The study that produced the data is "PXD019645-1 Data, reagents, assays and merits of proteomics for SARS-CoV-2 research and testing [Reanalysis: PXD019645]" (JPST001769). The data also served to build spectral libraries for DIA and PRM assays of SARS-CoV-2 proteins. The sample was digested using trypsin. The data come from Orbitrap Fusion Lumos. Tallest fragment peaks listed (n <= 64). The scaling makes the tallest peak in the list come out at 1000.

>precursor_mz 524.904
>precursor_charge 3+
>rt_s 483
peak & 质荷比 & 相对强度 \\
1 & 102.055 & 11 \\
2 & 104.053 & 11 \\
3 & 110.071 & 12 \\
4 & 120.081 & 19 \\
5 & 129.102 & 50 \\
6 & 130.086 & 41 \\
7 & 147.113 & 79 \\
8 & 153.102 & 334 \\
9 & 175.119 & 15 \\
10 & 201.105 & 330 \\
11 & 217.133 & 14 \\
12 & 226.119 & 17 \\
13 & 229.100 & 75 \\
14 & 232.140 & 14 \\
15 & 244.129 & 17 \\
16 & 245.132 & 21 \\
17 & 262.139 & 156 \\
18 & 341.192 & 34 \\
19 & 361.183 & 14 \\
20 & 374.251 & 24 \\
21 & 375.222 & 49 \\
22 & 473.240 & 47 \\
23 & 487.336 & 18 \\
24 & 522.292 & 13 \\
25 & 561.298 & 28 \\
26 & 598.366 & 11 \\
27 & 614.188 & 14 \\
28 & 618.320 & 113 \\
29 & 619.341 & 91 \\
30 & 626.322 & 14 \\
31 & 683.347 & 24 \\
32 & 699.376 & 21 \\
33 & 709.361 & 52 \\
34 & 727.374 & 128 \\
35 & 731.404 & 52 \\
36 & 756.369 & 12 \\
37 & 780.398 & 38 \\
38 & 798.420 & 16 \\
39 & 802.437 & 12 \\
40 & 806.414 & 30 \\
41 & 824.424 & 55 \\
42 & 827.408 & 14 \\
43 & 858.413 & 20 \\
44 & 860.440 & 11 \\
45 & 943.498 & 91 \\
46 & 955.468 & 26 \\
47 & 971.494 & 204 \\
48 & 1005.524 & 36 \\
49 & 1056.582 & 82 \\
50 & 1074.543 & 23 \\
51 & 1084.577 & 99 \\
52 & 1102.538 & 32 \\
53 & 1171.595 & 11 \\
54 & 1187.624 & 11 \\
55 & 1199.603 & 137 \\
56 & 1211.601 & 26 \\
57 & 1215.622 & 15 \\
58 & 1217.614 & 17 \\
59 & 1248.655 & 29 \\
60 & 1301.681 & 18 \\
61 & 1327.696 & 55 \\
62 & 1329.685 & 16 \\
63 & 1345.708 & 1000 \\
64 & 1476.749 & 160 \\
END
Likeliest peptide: DDMHDVEDELAKR
Conf.: 0.90
Bonds covered: 8 of 12; Observed mass: 1571.690 Da; Residues whose order the peaks leave open: D1-M3, D8-E9, A11-K12
Peak labels: 102.06 [imm E] | 104.05 [imm M] | 110.07 [imm H] | 175.12 [y1] | 374.25 [y3] | 487.34 [y4] | 598.37 [y5-H2O] | 614.19 [b5] | 731.40 [y6] | 860.44 [y7] | 1074.54 [y9] | 1211.60 [y10]